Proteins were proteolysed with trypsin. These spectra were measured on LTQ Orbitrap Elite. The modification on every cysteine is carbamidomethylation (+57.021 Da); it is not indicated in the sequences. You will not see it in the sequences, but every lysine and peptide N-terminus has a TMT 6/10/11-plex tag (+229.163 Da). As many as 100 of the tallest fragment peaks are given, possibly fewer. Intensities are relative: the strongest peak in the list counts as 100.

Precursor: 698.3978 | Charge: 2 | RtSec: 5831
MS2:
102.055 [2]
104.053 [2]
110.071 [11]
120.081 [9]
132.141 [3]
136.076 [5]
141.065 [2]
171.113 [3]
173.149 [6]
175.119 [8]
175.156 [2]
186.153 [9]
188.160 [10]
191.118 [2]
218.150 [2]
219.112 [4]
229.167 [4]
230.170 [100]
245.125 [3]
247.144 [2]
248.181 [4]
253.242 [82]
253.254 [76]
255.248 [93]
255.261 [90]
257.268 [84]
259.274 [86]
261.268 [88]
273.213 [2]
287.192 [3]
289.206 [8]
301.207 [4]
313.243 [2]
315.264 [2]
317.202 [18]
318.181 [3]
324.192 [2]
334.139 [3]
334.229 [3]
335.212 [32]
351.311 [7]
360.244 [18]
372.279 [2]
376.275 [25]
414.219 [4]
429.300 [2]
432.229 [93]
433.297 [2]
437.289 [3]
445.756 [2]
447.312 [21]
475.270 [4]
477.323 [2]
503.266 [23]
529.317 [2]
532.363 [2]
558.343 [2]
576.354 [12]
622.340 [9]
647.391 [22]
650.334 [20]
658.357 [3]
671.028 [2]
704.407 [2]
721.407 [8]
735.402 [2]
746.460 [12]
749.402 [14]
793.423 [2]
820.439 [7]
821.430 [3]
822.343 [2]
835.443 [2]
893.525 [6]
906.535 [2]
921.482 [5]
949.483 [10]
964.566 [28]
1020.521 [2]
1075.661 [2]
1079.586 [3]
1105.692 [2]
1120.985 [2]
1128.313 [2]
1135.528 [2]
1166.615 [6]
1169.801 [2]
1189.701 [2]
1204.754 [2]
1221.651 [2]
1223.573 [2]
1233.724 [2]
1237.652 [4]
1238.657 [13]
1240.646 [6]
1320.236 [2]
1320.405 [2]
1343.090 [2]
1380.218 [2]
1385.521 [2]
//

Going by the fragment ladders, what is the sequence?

Taking the precursor at m/z 698.3978 with its charge of 2+, we get a neutral mass of 1394.781 Da.

The y series is read from the C-terminus and starts from water plus a proton (19.018):
y1 376.275: +357.257 = K(+229.16)
y2 447.312: +71.037 = A
y3 576.354: +129.042 = E
y4 647.391: +71.037 = A
y5 746.460: +99.069 = V
y6 893.525: +147.065 = F
y7 964.566: +71.041 = A
y8 1079.586: +115.020 = possibly D
Delta mass, final y ion to intact peptide (MH+): 316.20 = S with the terminal +229.16

In the b series, reading runs from the N-terminus and begins at a proton (1.007):
b1 317.202: +316.195 = S with the terminal +229.16
b2 432.229: +115.027 = possibly D
b3 503.266: +71.037 = A
b4 650.334: +147.068 = F
b5 749.402: +99.068 = V
b6 820.439: +71.037 = A
b7 949.483: +129.044 = E
b8 1020.521: +71.038 = A
Spacing between the final b ion and MH+ minus water: 357.26 = K(+229.16)

Partial sequence: S<115.027>AFVAEAK.

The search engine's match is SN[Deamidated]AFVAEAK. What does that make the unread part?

115.027: N[Deamidated], 115.027 by calculation
Peptide mass: 1394.781 Da (calculated).

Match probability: 0.99
Ion assignments: y1 (376.275), y2 (447.312), y3 (576.354), y4 (647.391), y5 (746.460), y6 (893.525), y7 (964.566), y8 (1079.586), b1 (317.202), b2 (432.229), b3 (503.266), b4 (650.334), b5 (749.402), b6 (820.439), b7 (949.483), b8 (1020.521), y2-H2O (429.300), y3-H2O (558.343), b2-H2O (414.219), a1 (289.206), a3 (475.270), a4 (622.340), a5 (721.407), a7 (921.482), internal-AFV (318.181), internal-N[Deamidated]AF (334.139), imm. E (102.055), imm. F (120.081), whole tag (230.170)